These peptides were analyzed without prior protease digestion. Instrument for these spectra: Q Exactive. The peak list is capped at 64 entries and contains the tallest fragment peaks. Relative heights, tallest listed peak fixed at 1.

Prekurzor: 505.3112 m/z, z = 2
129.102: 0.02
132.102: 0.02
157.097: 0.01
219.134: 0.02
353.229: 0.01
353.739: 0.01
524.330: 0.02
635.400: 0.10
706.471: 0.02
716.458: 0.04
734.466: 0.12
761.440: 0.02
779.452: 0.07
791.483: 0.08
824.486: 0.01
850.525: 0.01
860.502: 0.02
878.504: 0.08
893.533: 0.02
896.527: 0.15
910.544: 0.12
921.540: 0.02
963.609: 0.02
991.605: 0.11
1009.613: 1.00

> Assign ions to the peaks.
132.10: y(1) +L
219.13: y(2) +S
910.54: y(9)
353.23: b(3) +VPR
635.40: b(6) +GPK
734.47: b(7) +V
791.48: b(8) +G
716.46: b(7)-H2O
860.50: b(9)-H2O
706.47: a(7)
1009.61: prec

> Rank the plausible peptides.
1. VPRGPKVGSL	99%